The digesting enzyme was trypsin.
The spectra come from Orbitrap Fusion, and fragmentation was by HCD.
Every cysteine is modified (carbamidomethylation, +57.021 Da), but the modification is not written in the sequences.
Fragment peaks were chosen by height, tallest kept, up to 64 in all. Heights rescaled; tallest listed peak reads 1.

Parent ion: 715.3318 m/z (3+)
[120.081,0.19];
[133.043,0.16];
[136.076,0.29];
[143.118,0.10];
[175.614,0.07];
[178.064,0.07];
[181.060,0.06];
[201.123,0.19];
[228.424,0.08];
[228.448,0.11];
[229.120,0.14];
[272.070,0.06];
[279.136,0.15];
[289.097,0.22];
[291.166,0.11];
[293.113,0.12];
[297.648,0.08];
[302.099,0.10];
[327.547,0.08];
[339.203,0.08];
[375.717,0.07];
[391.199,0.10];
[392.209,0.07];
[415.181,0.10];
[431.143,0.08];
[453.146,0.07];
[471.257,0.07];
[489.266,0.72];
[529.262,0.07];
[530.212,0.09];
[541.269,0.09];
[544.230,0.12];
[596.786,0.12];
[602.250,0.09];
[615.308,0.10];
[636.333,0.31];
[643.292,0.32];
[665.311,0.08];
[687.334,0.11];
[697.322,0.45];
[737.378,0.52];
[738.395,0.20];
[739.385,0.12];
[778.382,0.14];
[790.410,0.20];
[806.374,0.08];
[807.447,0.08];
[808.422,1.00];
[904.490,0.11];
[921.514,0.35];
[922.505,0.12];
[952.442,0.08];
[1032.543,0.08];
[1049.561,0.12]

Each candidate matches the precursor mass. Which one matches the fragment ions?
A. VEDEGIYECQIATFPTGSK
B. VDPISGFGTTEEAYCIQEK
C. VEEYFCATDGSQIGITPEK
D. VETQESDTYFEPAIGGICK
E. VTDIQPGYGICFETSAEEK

Answer: A, VEDEGIYECQIATFPTGSK. The counts of b and y ions that match are 11 for A, 0 for B, 1 for C, 1 for D and 1 for E.

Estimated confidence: confident, 99%
Peak annotations: imm. F 120.081, imm. C(cam) 133.043, imm. Y 136.076, a2 201.123, b2 229.120, internal CQ 289.097, y3 291.166, internal YE 293.113, internal DEG 302.099, y4 392.209, internal DEGI 415.181, internal EDEG 431.143, internal YEC 453.146, y5-18 471.257, y5 489.266, b5 530.212, y11-17^2+ 596.786, y6 636.333, b6 643.292, y7 737.378, y8-18 790.410, y8 808.422, y9-17 904.490, y9 921.514, y10-17 1032.543, y10 1049.561